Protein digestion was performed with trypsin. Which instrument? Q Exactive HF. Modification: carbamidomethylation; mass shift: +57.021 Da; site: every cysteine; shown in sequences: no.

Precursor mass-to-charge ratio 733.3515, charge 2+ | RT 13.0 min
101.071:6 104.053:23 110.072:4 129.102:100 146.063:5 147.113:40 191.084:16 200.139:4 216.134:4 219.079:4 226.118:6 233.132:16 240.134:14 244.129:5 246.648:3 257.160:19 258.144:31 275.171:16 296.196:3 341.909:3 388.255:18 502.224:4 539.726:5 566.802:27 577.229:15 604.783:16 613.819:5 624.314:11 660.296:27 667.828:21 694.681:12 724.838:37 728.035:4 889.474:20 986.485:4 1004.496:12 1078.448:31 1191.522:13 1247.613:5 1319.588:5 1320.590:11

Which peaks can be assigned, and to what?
{"147.113": "y1+ +K", "275.171": "y2+ +Q", "388.255": "y3+ +I", "889.474": "y7+", "1004.496": "y8+ +D", "566.802": "y9++ +K", "1247.613": "y10+ +D", "624.314": "y10++", "667.828": "y11++ +S", "219.079": "b2+ +MS", "577.229": "b5+ +DKD", "1078.448": "b9+", "539.726": "b9++", "1191.522": "b10+ +I", "1319.588": "b11+ +Q", "660.296": "b11++", "129.102": "y1-H2O+", "257.160": "y2-H2O+", "258.144": "y2-NH3+", "986.485": "y8-H2O+", "191.084": "a2+", "724.838": "precursor-NH3++", "216.134": "internal DK-CO", "244.129": "internal DK", "502.224": "internal DTRE", "101.071": "imm Q", "104.053": "imm M"}

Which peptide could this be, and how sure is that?
MSDKDTREDIQK [99%]

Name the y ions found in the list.
y1, y2, y3, y7, y8, y9, y10 and y11.

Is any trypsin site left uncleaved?
2, namely after K4 and R7.